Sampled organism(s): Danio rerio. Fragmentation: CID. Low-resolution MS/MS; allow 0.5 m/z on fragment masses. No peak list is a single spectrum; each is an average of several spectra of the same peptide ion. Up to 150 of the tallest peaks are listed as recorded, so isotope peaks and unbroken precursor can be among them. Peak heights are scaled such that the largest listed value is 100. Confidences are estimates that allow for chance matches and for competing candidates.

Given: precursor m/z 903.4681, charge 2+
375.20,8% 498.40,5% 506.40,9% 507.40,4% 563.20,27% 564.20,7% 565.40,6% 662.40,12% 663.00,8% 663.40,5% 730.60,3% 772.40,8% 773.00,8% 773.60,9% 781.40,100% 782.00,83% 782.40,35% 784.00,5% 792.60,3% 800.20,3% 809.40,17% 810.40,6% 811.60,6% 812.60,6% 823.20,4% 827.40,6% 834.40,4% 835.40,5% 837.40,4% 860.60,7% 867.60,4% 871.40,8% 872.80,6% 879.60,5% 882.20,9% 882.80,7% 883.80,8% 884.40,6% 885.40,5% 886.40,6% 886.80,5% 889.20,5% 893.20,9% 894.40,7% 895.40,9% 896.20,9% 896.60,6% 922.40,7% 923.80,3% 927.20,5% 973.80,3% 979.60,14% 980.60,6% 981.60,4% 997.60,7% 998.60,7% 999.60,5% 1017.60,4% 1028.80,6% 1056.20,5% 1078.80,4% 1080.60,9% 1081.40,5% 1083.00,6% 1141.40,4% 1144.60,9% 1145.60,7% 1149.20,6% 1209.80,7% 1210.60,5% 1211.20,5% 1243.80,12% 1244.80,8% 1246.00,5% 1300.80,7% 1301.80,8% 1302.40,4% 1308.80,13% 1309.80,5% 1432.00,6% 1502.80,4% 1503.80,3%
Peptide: MIPGVVETGLFVGMAER
Confidence: 0.99
Other candidates: n/a
PTMs: none | Calculated monoisotopic mass: 1804.9216 Da | Cleavages seen: 11 of 16 | Order taken from the database: M1-I2, P3-V5, V6-E7, E16-R17
Matched peaks: y15++ 781.40, y5 563.20, y7 809.40, y9 979.60, y12 1308.80, b12 1243.80, y6 662.40, precursor-NH3++ 895.40, y4 506.40, y10 1080.60, b11 1144.60, y15-H2O++ 772.40, b12 13C 1244.80, y3 375.20, b11 13C 1145.60, y5 13C 564.20, y8 922.40, b10 997.60, b13 1300.80, y7 13C 810.40, b9 884.40, b8 827.40, y9 13C 980.60, b5 498.40, y12 13C 1309.80, y10 13C 1081.40, b15 1502.80, y4 13C 507.40, b15 13C 1503.80